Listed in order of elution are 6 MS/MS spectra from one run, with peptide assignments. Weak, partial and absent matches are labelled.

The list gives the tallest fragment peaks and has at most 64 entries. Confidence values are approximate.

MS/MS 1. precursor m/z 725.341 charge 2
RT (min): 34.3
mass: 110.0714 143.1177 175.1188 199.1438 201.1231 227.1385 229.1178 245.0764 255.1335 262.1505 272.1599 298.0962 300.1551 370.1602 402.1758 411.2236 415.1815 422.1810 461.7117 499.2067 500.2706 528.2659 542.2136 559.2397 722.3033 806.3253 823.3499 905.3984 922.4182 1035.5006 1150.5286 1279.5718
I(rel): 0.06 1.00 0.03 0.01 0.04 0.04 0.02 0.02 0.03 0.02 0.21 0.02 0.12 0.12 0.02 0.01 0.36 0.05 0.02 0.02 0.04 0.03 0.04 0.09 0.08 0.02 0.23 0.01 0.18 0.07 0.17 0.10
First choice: (+57.02)-LEDIVTYHC(+57.02)SR
Confidence in the match: 0.90
Also possible: n/a
Peaks accounted for: 175.1188 [y1], 262.1505 [y2], 422.1810 [y3], 559.2397 [y4], 722.3033 [y5], 823.3499 [y6], 922.4182 [y7], 461.7117 [y7++], 1035.5006 [y8], 1150.5286 [y9], 1279.5718 [y10], 300.1551 [b2], 415.1815 [b3], 528.2659 [b4], 542.2136 [y4-NH3], 806.3253 [y6-NH3], 905.3984 [y7-NH3], 143.1177 [a1], 272.1599 [a2], 500.2706 [a4], 201.1231 [VT internal], 229.1178 [DI internal], 245.0764 [ED internal], 298.0962 [HC(+57.02) internal], 402.1758 [TYH internal], 110.0714 [Imm-H]

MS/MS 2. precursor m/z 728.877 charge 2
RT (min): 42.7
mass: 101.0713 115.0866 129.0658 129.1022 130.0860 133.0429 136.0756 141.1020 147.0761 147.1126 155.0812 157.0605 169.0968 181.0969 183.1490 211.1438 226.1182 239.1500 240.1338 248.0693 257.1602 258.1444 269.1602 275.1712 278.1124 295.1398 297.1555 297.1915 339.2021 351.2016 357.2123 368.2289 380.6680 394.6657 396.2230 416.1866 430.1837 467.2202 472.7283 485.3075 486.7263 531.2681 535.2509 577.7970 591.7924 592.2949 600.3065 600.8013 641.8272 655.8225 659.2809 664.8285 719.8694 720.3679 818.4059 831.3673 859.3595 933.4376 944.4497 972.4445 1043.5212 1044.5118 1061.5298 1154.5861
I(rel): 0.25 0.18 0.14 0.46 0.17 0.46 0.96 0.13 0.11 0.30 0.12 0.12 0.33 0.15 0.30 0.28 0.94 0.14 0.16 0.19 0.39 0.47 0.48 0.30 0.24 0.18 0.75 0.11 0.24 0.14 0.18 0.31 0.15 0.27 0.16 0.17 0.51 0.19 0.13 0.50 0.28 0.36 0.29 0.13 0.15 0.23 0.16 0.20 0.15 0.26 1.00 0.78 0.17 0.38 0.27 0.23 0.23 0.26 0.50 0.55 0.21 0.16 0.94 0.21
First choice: AGPAVPQEAIPLQK with a calcium ion in place of two protons (+37.947 Da); the site is not settled
Confidence in the match: 0.90
Also possible: n/a
Peaks accounted for: 147.1126 [y1], 275.1712 [y2], 485.3075 [y4], 1061.5298 [y9], 531.2681 [y9++], 129.0658 [b2], 226.1182 [b3], 297.1555 [b4], 396.2230 [b5], 859.3595 [b9], 972.4445 [b10], 129.1022 [y1-H2O], 130.0860 [y1-NH3], 257.1602 [y2-H2O], 258.1444 [y2-NH3], 818.4059 [y7-H2O], 1043.5212 [y9-H2O], 1044.5118 [y9-NH3], 101.0713 [a2], 269.1602 [a4], 368.2289 [a5], 831.3673 [a9], 944.4497 [a10], 719.8694 [precursor-H2O++], 720.3679 [precursor-NH3++], 339.2021 [PLQ internal]

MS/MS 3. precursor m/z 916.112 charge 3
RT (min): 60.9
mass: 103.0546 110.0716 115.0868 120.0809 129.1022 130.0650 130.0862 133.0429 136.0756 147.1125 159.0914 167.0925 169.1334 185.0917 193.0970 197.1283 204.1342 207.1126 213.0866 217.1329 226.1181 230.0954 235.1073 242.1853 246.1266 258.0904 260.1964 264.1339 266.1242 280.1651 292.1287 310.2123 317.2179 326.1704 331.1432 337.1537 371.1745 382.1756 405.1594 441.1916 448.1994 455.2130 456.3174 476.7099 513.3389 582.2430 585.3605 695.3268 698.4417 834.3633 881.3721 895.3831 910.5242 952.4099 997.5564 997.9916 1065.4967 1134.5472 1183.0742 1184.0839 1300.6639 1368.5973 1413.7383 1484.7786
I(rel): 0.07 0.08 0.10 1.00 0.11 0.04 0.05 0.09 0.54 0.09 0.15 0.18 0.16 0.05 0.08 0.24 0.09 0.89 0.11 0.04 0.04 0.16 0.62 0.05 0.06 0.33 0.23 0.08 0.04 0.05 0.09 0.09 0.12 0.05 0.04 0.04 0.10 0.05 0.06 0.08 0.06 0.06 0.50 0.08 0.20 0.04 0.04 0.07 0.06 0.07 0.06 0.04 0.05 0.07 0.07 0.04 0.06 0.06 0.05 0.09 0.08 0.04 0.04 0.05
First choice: AYFPC(+57.02)IGC(+57.02)VH(+57.02)AISTDSPDLEPVLK
Confidence in the match: 0.70
Also possible: n/a
Peaks accounted for: 147.1125 [y1], 260.1964 [y2], 456.3174 [y4], 585.3605 [y5], 698.4417 [y6], 910.5242 [y8], 997.5564 [y9], 1300.6639 [y12], 1413.7383 [y13], 1484.7786 [y14], 997.9916 [y18++], 1134.5472 [y20++], 1183.0742 [y21++], 235.1073 [b2], 382.1756 [b3], 129.1022 [y1-H2O], 130.0862 [y1-NH3], 242.1853 [y2-H2O], 207.1126 [a2], 169.1334 [PV-CO internal], 185.0917 [SP internal], 197.1283 [PV internal], 213.0866 [PD internal], 230.0954 [PC(+57.02)-CO internal], 258.0904 [PC(+57.02) internal], 266.1242 [H(+57.02)A internal], 310.2123 [PVL internal], 326.1704 [PDL internal], 331.1432 [C(+57.02)IG internal], 371.1745 [PC(+57.02)I internal], 405.1594 [FPC(+57.02) internal], 455.2130 [PDLE internal], 110.0716 [Imm-H], 120.0809 [Imm-F], 133.0429 [Imm-C(cam)], 136.0756 [Imm-Y]

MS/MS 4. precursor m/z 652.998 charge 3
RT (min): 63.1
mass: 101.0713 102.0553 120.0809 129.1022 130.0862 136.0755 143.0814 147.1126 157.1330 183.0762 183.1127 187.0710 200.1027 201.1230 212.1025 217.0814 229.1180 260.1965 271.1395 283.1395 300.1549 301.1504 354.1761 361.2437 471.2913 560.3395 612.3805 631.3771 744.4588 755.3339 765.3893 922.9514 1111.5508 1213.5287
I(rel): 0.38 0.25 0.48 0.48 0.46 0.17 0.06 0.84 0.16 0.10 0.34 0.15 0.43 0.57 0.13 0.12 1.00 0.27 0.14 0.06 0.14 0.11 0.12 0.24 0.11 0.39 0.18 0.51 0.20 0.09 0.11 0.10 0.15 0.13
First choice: LDAQASFLSEELAAQTIK with a sodium ion in place of a proton (+21.982 Da) (unlocalised)
Confidence in the match: 0.90
Also possible: n/a
Source protein: Inter-alpha-trypsin inhibitor heavy chain H1 (Itih1, Q61702)
Position in protein: 202-219
Protein's organism: Mus musculus
Peaks accounted for: 147.1126 [y1], 260.1965 [y2], 361.2437 [y3], 560.3395 [y5], 631.3771 [y6], 744.4588 [y7], 1111.5508 [y10], 765.3893 [y14++], 229.1180 [b2], 300.1549 [b3], 1213.5287 [b11], 129.1022 [y1-H2O], 130.0862 [y1-NH3], 471.2913 [y4-H2O], 201.1230 [a2], 143.0814 [AA internal], 187.0710 [DA internal], 200.1027 [AQ internal], 271.1395 [AQA internal], 283.1395 [AQT-H2O internal], 301.1504 [AQT internal], 101.0713 [Imm-Q], 102.0553 [Imm-E], 120.0809 [Imm-F]

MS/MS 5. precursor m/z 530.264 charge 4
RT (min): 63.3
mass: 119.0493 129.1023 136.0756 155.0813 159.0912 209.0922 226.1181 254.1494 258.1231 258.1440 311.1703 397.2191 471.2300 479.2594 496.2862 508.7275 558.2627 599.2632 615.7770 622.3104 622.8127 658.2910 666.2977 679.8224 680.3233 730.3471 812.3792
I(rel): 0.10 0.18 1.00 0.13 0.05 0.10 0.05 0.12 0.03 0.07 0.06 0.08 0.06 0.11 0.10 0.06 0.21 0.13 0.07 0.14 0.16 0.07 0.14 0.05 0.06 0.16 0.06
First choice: NKPGVYTDVANYLAWIQK with a calcium ion in place of two protons (+37.947 Da) (unlocalised)
Confidence in the match: 0.40
Also possible: n/a
Peaks accounted for: 679.8224 [y11++], 730.3471 [y12++], 397.2191 [b4], 496.2862 [b5], 599.2632 [b11++], 129.1023 [y1-H2O], 258.1440 [y2-NH3], 226.1181 [b2-NH3], 479.2594 [b5-NH3], 155.0813 [PG internal], 254.1494 [PGV internal], 258.1231 [AW internal], 136.0756 [Imm-Y], 159.0912 [Imm-W], 680.3233 [y11++ isotope]

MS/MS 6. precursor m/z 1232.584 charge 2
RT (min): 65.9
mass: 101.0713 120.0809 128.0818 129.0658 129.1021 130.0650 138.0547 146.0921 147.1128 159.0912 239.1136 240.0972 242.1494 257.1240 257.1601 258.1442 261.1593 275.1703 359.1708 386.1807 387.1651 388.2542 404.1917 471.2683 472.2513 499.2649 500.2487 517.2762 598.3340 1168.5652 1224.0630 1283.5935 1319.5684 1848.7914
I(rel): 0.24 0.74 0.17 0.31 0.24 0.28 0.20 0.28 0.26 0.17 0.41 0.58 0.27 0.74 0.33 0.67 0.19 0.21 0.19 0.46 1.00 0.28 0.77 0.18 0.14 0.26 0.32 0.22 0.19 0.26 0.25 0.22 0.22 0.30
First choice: QQFLVYC(+57.02)EIDGSGNGWTVLQK with a sodium ion in place of a proton (+21.982 Da) (unlocalised)
Confidence in the match: 0.40
Also possible: n/a
Peaks accounted for: 147.1128 [y1], 275.1703 [y2], 388.2542 [y3], 1283.5935 [y12], 257.1240 [b2], 404.1917 [b3], 517.2762 [b4], 129.1021 [y1-H2O], 257.1601 [y2-H2O], 258.1442 [y2-NH3], 239.1136 [b2-H2O], 240.0972 [b2-NH3], 386.1807 [b3-H2O], 387.1651 [b3-NH3], 499.2649 [b4-H2O], 500.2487 [b4-NH3], 598.3340 [b5-H2O], 101.0713 [a1], 1224.0630 [precursor-NH3++], 242.1494 [LQ internal], 261.1593 [FL internal], 120.0809 [Imm-F], 159.0912 [Imm-W]

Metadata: The sample was obtained from Mus musculus. Proteins were proteolysed with trypsin. MS/MS acquired on Q Exactive.